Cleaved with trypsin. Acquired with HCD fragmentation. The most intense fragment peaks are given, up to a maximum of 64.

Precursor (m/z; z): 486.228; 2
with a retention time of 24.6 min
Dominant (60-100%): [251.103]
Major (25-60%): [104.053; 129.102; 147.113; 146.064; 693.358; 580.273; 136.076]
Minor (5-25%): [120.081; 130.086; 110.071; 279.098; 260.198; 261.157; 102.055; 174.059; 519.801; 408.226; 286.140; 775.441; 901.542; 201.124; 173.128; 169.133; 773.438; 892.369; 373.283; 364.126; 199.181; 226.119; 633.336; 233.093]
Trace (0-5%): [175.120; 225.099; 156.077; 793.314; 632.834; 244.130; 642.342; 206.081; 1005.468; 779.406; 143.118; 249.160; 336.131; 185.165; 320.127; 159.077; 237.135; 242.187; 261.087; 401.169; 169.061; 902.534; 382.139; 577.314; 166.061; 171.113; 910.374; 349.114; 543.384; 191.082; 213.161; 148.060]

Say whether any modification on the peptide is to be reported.
No, nothing to report.

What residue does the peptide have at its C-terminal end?
Lysine, written K.

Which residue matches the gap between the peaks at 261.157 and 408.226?
It works out to 147.069, which fits phenylalanine (F) (residue mass 147.068).

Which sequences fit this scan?
DYLGDFNK
Est. probability: 0.99
Alternatives: none found

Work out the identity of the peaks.
120.081 immonium F | 129.102 y1-H2O | 130.086 y1-NH3 | 136.076 immonium Y | 143.118 int LG-CO | 147.113 y1 | 171.113 int LG | 244.130 y2-NH3 | 251.103 a2 | 261.087 b2-H2O | 261.157 y2 | 279.098 b2 | 286.140 int LGD | 320.127 int GDF | 408.226 y3 | 580.273 y5 | 693.358 y6

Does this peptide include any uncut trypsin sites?
The peptide contains none.

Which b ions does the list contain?
b2.

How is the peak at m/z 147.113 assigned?
m/z 147.113 = y1; the last residue (K), charge 1+.

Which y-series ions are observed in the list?
y1, y2, y3, y5 and y6.